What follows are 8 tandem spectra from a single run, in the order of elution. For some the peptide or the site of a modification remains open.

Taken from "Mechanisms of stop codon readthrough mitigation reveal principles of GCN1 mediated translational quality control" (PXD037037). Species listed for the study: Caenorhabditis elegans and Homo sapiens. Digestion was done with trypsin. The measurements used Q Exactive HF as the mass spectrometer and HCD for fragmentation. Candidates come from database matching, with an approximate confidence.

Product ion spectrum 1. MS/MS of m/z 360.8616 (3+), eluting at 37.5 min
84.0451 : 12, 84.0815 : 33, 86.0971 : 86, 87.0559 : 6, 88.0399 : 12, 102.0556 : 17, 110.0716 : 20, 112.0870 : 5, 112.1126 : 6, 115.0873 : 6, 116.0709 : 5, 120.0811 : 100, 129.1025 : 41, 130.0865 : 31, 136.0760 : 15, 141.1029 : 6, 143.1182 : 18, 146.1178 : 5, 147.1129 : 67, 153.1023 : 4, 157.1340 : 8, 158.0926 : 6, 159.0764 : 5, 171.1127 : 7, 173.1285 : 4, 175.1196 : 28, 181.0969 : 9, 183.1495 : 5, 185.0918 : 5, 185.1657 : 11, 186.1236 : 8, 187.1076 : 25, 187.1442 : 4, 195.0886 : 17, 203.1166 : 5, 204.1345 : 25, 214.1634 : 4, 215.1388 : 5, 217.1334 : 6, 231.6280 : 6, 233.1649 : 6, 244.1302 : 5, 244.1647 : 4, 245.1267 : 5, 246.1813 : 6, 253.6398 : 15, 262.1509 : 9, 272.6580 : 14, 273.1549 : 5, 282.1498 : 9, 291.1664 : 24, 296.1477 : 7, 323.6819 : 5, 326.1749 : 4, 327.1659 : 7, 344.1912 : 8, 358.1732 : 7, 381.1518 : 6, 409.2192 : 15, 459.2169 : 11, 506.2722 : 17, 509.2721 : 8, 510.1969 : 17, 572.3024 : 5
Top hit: TGK[Carboxymethyl]NIFASGK (likely)
Assigned peaks: y1 147.1129, y2 204.1345, y3 291.1664, y5 509.2721, b2 159.0764, b4 459.2169, b5 572.3024, y1-H2O 129.1025, y1-NH3 130.0865, y2-H2O 186.1236, y2-NH3 187.1076, y3-H2O 273.1549, y4-H2O 344.1912, b3-H2O 327.1659, internal-GK[Carboxymethyl] 244.1302, internal-GK[Carboxymethyl]N 358.1732, imm(K-NH3) 84.0815, imm(L/I) 86.0971, imm(N) 87.0559, imm(F) 120.0811

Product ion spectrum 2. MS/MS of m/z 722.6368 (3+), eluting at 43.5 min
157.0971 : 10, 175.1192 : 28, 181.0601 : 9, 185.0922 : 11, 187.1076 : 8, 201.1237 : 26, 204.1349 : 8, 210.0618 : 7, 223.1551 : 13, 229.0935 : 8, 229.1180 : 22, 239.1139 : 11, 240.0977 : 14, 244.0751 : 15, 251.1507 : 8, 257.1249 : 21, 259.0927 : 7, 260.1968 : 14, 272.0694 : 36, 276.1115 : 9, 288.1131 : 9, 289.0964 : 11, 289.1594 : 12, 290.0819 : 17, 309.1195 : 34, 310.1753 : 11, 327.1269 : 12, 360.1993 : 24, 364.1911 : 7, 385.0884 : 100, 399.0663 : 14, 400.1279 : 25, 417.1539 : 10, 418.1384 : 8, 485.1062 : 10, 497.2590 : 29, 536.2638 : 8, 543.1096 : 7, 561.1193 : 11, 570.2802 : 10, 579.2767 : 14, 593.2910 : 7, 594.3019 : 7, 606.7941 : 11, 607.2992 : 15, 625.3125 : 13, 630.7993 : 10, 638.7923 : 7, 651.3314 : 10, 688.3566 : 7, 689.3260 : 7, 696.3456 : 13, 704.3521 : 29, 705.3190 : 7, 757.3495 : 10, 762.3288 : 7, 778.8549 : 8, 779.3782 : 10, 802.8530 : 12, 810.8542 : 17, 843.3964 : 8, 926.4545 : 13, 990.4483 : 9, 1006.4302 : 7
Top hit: EC[Carbamidomethyl]QQPSC[Carbamidomethyl]GGGVFM[Dioxidation]AQHANR (very likely)
Precursor mass error: +2.3 ppm; Backbone bonds with an ion: 11 of 18
Assigned peaks: y1 175.1192, y2 289.1594, y3 360.1993, y4 497.2590, y5 625.3125, y6 696.3456, y12^2 638.7923, y14^2 762.3288, y15^2 810.8542, b2 290.0819, b3 418.1384, b2-H2O 272.0694, b3-H2O 400.1279, internal-C[Carbamidomethyl]QQ 417.1539

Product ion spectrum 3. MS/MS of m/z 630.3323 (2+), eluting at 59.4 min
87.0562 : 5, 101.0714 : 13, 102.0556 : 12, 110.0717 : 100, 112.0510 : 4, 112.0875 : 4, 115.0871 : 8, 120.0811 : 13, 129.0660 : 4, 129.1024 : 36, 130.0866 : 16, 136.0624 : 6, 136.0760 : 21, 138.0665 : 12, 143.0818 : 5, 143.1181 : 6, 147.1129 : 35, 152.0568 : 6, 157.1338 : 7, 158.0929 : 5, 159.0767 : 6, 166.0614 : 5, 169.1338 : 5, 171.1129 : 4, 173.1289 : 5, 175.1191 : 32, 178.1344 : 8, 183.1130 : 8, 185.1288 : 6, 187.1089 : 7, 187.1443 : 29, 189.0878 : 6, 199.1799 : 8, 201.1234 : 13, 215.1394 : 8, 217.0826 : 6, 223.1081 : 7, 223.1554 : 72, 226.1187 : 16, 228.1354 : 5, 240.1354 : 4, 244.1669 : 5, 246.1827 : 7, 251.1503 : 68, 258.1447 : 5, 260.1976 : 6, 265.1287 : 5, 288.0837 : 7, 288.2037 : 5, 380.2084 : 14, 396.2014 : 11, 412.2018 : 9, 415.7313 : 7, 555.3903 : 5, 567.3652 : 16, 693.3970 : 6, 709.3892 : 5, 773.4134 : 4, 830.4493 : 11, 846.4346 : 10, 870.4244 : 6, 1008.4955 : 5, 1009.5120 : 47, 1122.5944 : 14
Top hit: no reliable match

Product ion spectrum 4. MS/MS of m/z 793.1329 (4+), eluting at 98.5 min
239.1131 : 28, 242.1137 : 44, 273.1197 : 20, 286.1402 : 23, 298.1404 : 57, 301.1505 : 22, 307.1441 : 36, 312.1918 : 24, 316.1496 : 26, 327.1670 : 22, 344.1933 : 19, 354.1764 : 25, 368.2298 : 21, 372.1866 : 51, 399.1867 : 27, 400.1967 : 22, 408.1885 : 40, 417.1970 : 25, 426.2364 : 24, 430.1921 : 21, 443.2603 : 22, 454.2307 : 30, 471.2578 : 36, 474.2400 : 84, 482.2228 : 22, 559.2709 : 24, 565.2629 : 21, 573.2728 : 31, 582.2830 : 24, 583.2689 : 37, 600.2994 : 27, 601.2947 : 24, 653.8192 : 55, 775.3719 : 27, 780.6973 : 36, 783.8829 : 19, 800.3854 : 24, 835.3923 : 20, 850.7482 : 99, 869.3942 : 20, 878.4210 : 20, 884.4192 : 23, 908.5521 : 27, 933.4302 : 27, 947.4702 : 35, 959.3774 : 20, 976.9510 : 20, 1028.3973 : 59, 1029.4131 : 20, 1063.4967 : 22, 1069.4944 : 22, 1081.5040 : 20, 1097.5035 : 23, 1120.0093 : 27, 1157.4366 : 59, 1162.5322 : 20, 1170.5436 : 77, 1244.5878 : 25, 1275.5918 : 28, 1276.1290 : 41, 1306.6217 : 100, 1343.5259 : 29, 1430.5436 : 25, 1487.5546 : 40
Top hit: DSLTTTPITTNASHEGHVPFDVRDC[Carbamidomethyl]GNVK as its M+1 isotope (very likely)
Backbone bonds with an ion: 12 of 28
Assigned peaks: y8 947.4702, y8^2 474.2400, y11 1306.6217, y11^2 653.8192, y14^2 800.3854, y16^2 933.4302, y17^2 976.9510, y19^2 1069.4944, y20^2 1120.0093, y21^2 1170.5436, y21^3 780.6973, y23^2 1275.5918, y23^3 850.7482, y24^3 884.4192, b3 316.1496, b4 417.1970, b3-H2O 298.1404, b4-H2O 399.1867, internal-NAS 273.1197, internal-TPI 312.1918, internal-VPF 344.1933

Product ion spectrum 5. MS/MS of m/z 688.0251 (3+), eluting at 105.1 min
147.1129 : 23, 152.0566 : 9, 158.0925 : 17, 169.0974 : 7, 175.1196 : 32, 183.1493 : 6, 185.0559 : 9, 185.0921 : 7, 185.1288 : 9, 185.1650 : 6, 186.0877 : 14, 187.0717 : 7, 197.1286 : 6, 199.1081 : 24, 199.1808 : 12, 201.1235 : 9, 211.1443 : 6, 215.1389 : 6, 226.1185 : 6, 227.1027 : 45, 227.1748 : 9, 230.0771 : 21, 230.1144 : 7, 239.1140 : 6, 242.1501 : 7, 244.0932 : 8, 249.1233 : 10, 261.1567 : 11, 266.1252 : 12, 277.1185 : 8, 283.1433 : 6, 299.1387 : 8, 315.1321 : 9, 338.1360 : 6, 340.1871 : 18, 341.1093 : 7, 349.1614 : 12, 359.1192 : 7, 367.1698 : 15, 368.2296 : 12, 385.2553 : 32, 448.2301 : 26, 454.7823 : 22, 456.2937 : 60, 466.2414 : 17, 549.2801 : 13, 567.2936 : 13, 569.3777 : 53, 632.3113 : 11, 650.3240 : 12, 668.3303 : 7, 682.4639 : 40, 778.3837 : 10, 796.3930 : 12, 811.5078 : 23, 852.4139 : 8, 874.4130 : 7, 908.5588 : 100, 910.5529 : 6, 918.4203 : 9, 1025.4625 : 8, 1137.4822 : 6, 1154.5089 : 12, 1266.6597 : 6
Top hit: GAHTVTTQN[Deamidated]NEPELLAPLR (toss-up); alternatively GAHTVTTQNN[Deamidated]EPELLAPLR (toss-up)
Assigned peaks, taking the likeliest candidate: y1 175.1196, y3 385.2553, y4 456.2937, y5 569.3777, y6 682.4639, y7 811.5078, y8 908.5588, y8^2 454.7823, y11 1266.6597, b3 266.1252, b4 367.1698, b5 466.2414, b6 567.2936, b7 668.3303, b8 796.3930, b10 1025.4625, b11 1154.5089, y1-NH3 158.0925, y3-NH3 368.2296, b4-H2O 349.1614, b5-H2O 448.2301, b6-H2O 549.2801, b7-H2O 650.3240, b8-H2O 778.3837, b11-NH3 1137.4822, internal-AP 169.0974, internal-PL-CO 183.1493, internal-LA 185.1288, internal-EP-CO 199.1081, internal-LL-CO 199.1808, internal-TV 201.1235, internal-PL 211.1443, internal-EP 227.1027, internal-LL 227.1748, internal-N[Deamidated]N 230.0771, internal-TQ 230.1144, internal-HT 239.1140, internal-QN[Deamidated] 244.0932, internal-PEL 340.1871, internal-N[Deamidated]NE-H2O 341.1093, internal-N[Deamidated]NE 359.1192

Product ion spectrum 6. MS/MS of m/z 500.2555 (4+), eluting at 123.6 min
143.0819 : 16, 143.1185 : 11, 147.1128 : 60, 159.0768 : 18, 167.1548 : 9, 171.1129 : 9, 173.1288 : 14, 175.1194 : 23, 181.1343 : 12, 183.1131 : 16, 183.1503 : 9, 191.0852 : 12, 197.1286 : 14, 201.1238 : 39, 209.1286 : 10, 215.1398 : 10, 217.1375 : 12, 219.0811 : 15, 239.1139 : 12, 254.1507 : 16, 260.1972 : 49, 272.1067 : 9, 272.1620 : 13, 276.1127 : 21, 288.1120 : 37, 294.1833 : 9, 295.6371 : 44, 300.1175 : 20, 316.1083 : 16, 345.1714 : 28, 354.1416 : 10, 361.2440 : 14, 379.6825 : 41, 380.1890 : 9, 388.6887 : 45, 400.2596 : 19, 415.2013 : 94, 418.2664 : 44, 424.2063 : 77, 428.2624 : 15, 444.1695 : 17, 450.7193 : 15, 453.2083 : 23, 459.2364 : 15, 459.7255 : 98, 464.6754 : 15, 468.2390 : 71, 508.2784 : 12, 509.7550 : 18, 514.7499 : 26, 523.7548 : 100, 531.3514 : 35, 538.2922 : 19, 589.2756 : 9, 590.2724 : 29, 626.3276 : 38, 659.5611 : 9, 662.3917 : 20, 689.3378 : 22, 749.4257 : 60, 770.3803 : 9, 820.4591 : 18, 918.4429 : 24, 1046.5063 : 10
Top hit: HTDVHVSAAQMASMIGTLK as its M+1 isotope (near certain)
Backbone bonds with an ion: 17 of 18
Assigned peaks: y1 147.1128, y2 260.1972, y3 361.2440, y4 418.2664, y5 531.3514, y6 662.3917, y7 749.4257, y8 820.4591, b2 239.1139, b3 354.1416, b4 453.2083, b5 590.2724, b5^2 295.6371, b6 689.3378, b6^2 345.1714, b7^2 388.6887, b8^2 424.2063, b9 918.4429, b9^2 459.7255, b10 1046.5063, b10^2 523.7548, b11^2 589.2756, y4-H2O 400.2596, y4-NH3^2 201.1238, b7-H2O^2 379.6825, b8-H2O^2 415.2013, b9-H2O^2 450.7193, b10-H2O^2 514.7499, internal-AA 143.0819, internal-IG-CO 143.1185, internal-SA 159.0768, internal-IG 171.1129, internal-SM-CO 191.0852, internal-TL-H2O 197.1286, internal-TL 215.1398, internal-SM 219.0811, internal-IGT-H2O 254.1507, internal-IGT 272.1620

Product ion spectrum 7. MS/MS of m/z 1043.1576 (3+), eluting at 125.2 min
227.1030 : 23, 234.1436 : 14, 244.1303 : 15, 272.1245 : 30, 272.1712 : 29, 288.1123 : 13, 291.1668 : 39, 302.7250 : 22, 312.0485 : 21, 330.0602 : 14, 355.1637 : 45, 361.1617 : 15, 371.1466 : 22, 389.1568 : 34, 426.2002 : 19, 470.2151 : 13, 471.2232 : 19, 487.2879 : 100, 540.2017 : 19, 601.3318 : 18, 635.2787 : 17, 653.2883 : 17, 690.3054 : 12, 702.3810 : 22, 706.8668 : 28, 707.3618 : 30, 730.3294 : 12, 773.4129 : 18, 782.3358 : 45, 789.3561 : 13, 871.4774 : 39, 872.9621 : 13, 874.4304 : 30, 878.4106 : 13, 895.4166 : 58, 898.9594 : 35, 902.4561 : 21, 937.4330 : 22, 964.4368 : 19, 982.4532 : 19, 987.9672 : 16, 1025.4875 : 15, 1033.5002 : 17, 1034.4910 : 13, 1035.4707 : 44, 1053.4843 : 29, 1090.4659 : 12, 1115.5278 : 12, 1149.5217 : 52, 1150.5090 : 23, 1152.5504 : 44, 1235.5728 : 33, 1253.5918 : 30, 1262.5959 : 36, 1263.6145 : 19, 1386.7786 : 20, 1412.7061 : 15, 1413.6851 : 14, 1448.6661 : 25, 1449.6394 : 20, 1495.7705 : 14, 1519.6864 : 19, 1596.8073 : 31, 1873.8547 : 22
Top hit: DGEHTIEISAVTPEQAGELSC[Carbamidomethyl]EATNPVGSK as its M+1 isotope (near certain)
Backbone bonds with an ion: 19 of 29
Assigned peaks: y2 234.1436, y3 291.1668, y5 487.2879, y6 601.3318, y7 702.3810, y8 773.4129, y9 902.4561, y11 1149.5217, y12 1262.5959, y14 1448.6661, y15 1519.6864, y18 1873.8547, y18^2 937.4330, y19^2 987.9672, b5 540.2017, b6 653.2883, b7 782.3358, b8 895.4166, b9 982.4532, b10 1053.4843, b11 1152.5504, b12 1253.5918, b6-H2O 635.2787, b9-H2O 964.4368, b10-H2O 1035.4707, b12-H2O 1235.5728, a10 1025.4875, internal-PE 227.1030, internal-VGS 244.1303, internal-PEQ 355.1637, internal-PEQA 426.2002

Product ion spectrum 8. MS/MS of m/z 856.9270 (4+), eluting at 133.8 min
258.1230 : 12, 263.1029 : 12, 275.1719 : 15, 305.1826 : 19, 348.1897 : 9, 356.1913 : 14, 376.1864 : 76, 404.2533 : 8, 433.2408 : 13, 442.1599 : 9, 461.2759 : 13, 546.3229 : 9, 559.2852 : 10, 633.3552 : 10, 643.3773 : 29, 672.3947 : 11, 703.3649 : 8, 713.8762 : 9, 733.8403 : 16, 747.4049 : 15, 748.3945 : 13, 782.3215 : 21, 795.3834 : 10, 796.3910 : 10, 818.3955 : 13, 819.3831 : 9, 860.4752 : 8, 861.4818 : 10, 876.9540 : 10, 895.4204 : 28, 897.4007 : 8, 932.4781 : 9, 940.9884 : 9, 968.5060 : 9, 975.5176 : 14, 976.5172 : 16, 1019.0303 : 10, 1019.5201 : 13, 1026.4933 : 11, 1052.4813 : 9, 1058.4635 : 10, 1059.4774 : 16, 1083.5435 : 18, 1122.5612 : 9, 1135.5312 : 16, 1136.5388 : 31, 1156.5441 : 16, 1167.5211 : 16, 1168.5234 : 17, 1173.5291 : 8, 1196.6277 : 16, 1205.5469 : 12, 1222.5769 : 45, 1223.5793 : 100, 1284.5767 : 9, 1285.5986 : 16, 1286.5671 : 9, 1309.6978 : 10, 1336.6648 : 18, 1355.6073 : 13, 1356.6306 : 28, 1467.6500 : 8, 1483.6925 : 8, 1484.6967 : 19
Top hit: AWNDSGNAVTSANVGVQGSEGLLLDTSHPASLQK as its M+1 isotope (likely)
Assigned peaks: y2 275.1719, y5 546.3229, y6 643.3773, y9 968.5060, y10 1083.5435, y11 1196.6277, y12 1309.6978, y17^2 876.9540, y18^2 940.9884, y20^2 1019.0303, b2 258.1230, y18-NH3^2 932.4781, b9-H2O 897.4007